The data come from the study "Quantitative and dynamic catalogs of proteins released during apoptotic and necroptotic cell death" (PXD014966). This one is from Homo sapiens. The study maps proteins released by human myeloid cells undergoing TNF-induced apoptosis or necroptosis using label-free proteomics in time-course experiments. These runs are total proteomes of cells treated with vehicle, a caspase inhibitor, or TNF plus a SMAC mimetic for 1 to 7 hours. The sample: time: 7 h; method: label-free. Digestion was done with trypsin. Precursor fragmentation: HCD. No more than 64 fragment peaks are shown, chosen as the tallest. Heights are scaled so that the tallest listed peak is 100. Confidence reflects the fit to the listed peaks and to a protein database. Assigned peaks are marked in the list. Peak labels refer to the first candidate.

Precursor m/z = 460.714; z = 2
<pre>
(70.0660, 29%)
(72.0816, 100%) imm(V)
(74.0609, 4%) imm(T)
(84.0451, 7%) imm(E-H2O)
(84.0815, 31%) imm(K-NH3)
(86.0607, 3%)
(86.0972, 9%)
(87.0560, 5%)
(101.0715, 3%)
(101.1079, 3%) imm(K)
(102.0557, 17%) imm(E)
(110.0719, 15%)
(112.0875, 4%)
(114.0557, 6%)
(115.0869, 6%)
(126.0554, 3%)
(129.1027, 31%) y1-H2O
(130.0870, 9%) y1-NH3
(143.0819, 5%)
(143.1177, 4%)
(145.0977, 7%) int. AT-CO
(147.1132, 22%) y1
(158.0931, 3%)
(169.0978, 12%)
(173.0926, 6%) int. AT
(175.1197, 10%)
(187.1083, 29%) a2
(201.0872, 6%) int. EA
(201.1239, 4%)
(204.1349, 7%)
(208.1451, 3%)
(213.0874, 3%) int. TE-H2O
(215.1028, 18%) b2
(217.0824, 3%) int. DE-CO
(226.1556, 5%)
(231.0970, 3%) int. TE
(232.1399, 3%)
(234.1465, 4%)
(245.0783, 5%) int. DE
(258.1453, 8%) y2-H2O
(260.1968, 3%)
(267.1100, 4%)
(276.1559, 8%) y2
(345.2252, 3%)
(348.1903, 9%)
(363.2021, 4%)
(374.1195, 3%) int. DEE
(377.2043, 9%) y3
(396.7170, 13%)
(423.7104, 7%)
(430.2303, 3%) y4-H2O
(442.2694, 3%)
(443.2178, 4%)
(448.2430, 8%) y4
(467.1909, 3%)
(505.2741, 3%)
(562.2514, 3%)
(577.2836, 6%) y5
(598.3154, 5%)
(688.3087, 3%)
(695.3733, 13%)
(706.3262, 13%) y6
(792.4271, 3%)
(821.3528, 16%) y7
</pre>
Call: VDEEATEK 0.99
Modified residues: none
Formula: C37H61N9O18
Theoretical neutral mass: 919.4135 Da
Matched intensity: 63%
Protein: Tyrosine-protein kinase BAZ1B (BAZ1B, Q9UIG0)
Residues: 143-150
Precursor neutral mass: 919.413 Da
Order not shown by the fragments: none